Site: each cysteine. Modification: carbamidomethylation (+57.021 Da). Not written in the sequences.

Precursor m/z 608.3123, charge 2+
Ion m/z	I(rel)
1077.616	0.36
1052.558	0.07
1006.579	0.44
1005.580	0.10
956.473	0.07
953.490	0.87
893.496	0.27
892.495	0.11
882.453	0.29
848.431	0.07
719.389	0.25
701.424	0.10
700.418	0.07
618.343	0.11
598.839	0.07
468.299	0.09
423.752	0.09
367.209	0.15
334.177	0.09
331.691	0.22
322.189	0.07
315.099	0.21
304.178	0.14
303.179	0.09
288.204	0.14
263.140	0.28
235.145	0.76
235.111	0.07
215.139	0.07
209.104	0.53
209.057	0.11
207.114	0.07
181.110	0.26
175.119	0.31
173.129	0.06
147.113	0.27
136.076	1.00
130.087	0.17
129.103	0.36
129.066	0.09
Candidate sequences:
1) YVAYTCGLIR | 99%
Modifications: only the fixed ones | Elemental formula: C55H86N14O15S | Precursor mass error: -1.4 ppm | Bonds covered: 7 of 9 | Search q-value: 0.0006 | Protein: Trafficking protein particle complex subunit 6B (733029, Q1HPK2) | Location: 119-128 | Taxon: Bombyx mori | Measured neutral mass: 1214.610 Da
Peak assignments:
m/z 175.119: y1
m/z 288.204: y2
m/z 618.343: y5
m/z 719.389: y6
m/z 882.453: y7
m/z 953.490: y8
m/z 1052.558: y9
m/z 263.140: b2
m/z 334.177: b3
m/z 235.145: a2
m/z 136.076: imm(Y)

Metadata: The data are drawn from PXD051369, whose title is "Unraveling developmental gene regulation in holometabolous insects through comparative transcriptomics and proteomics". The origin of the sample is Bombyx mori. The sample: material: whole animal; time: pupa, day 3 post-pupation; stage: pupa. Proteolysis was carried out with trypsin. The mass spectrometer used was Orbitrap Exploris 480, with HCD as the fragmentation method.